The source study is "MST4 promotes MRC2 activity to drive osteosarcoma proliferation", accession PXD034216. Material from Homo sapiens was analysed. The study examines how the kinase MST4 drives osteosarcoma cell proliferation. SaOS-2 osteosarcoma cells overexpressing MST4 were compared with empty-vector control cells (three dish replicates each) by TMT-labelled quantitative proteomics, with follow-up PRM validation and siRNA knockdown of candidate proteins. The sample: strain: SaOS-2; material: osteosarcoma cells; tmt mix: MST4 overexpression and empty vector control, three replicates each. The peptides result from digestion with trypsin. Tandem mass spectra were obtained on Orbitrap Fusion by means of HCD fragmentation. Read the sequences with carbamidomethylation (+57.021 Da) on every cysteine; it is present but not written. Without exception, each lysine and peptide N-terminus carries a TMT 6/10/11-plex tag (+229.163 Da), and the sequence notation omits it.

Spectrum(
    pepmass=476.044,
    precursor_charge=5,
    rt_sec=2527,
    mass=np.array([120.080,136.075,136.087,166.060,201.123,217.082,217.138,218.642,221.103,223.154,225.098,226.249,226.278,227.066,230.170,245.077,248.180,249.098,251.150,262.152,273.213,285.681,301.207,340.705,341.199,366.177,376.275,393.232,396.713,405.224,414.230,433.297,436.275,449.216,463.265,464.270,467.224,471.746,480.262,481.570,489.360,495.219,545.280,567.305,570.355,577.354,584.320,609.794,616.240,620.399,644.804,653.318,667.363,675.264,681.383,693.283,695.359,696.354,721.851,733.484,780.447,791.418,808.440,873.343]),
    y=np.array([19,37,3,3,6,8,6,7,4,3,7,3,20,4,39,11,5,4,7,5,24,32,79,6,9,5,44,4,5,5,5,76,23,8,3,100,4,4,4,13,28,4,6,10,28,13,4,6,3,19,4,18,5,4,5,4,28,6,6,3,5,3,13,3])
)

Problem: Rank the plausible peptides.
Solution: AYLEDLHSEFDEQHGK
Certainty: 99%
Next best: n/a

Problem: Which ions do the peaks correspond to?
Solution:
  120.080 imm(F)
  136.075 imm(Y)
  217.082 SE internal
  223.154 LH-CO internal
  225.098 HS internal
  227.066 ED-H2O internal
  230.170 intact tag
  245.077 ED internal
  251.150 LH internal
  273.213 a1
  285.681 y3++
  301.207 b1
  341.199 y4-NH3++
  366.177 DLH internal
  376.275 y1
  405.224 y5-H2O++
  414.230 y5++
  433.297 y2
  436.275 a2
  464.270 b2
  467.224 LHSE internal
  471.746 y6++
  481.570 y10+++
  495.219 EDLH internal
  545.280 y7++
  570.355 y3
  577.354 b3
  609.794 y8++
  644.804 y9-NH3++
  653.318 y9++
  681.383 y4-NH3
  721.851 y10++

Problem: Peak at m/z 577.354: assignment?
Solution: m/z 577.354 is b3: the first 3 residues (AYL), charge 1+.

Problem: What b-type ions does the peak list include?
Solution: b1, b2 and b3.

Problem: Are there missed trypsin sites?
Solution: The peptide contains none.